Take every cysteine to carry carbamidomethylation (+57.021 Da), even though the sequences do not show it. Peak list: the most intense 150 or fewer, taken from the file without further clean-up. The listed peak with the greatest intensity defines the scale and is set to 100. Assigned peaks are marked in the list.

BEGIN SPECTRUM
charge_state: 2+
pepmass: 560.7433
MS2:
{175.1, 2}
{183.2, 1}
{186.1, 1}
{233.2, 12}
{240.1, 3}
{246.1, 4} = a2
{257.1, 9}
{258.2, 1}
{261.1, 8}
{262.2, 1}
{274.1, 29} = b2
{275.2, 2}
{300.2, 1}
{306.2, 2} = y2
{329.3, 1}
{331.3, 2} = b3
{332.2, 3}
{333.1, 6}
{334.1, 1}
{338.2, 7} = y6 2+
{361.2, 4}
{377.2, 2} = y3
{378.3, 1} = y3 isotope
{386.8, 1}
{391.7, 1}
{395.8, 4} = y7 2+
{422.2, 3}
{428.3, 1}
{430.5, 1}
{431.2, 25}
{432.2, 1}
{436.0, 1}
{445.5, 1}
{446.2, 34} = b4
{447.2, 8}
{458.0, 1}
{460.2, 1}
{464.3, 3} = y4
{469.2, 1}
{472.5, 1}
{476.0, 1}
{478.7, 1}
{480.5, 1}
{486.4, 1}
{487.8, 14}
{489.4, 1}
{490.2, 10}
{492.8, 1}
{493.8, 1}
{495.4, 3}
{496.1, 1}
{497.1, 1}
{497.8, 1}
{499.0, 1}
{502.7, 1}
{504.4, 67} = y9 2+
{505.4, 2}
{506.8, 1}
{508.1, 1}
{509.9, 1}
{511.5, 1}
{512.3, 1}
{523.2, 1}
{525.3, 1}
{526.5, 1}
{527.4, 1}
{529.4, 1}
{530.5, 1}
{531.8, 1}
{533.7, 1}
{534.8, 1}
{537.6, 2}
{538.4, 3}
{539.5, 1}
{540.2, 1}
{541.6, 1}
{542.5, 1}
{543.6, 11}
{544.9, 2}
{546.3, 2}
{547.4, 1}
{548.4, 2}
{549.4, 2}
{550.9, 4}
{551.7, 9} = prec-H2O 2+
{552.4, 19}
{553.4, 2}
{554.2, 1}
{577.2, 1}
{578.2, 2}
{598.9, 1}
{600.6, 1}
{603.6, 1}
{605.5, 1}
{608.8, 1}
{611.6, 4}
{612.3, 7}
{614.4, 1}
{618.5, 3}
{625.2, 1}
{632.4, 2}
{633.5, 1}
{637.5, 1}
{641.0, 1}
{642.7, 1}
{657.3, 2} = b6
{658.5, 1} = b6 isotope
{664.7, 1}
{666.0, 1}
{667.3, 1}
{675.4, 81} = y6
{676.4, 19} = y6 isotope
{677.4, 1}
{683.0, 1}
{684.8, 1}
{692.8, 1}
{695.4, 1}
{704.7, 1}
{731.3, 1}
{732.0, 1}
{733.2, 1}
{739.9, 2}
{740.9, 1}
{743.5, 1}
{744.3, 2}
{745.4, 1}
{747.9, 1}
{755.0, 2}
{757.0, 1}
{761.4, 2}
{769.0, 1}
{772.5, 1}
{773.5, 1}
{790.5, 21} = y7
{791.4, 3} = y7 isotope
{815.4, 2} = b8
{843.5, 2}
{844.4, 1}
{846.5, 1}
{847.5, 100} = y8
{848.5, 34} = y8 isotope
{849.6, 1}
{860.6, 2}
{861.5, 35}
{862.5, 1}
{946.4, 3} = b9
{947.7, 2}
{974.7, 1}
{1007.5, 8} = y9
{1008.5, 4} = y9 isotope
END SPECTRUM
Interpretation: ICGDPNSAMR (prob. 99%)
Modified residues: only the fixed ones
Chemical formula: C43H73N15O16S2
Calculated monoisotopic mass: 1119.4801 Da
Error: -7.2 ppm
Intensity explained: 59%
Backbone bonds with an ion: 8 of 9
Neutral mass: 1119.472 Da

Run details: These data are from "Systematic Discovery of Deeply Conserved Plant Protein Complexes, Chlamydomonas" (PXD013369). The sample under study is from Chlamydomonas reinhardtii. Sample details: run type: fraction series; strain: UTEX 2337 (cell wall-less); material: whole cells; extract: nuclear extract (CelLytic PN kit); method: size exclusion fractionation (BioSep-SEC-s4000), Orbitrap Fusion; fraction: 34. The proteins underwent trypsin digestion. Fragment m/z values are accurate only to about 0.5.